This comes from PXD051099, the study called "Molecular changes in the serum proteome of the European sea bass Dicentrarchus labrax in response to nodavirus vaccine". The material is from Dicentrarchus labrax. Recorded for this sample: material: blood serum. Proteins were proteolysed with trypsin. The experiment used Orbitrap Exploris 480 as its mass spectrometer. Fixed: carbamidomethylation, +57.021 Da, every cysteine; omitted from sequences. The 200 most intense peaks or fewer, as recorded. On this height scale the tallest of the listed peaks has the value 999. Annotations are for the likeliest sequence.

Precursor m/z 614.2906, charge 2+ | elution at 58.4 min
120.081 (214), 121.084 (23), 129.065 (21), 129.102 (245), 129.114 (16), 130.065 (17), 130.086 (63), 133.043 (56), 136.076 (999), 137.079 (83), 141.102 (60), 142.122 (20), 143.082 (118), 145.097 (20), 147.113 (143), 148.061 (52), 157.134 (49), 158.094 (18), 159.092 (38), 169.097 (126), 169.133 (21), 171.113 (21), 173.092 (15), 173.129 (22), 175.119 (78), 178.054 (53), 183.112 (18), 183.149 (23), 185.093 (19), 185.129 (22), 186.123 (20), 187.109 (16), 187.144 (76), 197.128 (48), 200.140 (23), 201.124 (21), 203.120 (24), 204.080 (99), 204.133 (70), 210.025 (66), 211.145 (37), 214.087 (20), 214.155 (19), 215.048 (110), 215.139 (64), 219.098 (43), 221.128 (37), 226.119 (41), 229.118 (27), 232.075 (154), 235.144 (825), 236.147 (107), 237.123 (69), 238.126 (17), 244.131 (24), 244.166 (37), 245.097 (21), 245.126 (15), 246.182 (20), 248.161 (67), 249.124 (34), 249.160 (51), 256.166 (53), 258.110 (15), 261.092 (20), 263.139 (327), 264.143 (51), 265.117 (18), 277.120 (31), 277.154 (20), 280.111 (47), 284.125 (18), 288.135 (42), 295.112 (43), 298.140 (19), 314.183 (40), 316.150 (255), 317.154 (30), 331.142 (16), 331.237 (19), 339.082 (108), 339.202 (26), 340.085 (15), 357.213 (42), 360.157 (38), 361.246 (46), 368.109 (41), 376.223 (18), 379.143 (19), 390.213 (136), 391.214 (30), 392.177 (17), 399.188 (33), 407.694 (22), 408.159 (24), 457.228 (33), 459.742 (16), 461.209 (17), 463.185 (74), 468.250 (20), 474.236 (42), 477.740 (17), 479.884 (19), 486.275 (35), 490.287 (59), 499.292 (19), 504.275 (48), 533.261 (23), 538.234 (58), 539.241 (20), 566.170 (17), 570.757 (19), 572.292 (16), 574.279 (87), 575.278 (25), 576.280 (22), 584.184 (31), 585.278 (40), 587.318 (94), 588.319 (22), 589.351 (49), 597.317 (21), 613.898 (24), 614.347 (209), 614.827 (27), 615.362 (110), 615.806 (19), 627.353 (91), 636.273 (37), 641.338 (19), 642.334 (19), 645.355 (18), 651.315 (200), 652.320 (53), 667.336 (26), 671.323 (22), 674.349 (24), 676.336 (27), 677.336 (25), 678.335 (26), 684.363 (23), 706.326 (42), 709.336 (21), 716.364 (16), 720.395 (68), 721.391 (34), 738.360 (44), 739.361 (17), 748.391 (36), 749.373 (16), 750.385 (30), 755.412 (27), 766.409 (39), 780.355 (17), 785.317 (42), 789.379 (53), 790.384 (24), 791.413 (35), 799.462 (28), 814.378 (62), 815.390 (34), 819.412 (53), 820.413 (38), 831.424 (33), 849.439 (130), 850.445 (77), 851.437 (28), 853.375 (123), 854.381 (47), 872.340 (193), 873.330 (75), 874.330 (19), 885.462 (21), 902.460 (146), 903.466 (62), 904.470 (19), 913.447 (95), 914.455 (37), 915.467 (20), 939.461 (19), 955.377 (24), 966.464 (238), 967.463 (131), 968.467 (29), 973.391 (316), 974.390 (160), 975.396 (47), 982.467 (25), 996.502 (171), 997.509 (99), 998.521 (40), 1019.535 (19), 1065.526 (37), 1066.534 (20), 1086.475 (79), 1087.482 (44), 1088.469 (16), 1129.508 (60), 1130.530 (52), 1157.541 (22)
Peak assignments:
120.081 F immonium
121.084 F immonium 13C
129.102 y1-H2O
130.086 y1-NH3
133.043 C(cam) immonium
147.113 y1
204.080 a2
232.075 b2
248.161 y2
361.246 y3
379.143 b3
490.287 y4
589.351 y5
720.395 y6
831.424 y7-H2O
849.439 y7
850.445 y7 13C
996.502 y8
997.509 y8 13C
998.521 y8 13C2
Best candidate: ACFEMVEITK
ID confidence: good, 90%
Modified residues: only the fixed ones
Theoretical neutral mass: 1226.5675 Da
Intensity explained: 15%
Bond coverage: 8 of 9
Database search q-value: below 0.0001
Precursor neutral mass: 1226.567 Da
Stretches of unproven order: A1-C2
Probably mixed in: VYLDKFM[+15.9949]PAE/2 at m/z 614.80, with y1 148.061, y2 219.098, b2 263.139, y3 316.150, b3 376.223, y4 463.185, b6 766.409, y7 853.375, b7 913.447, y8 966.464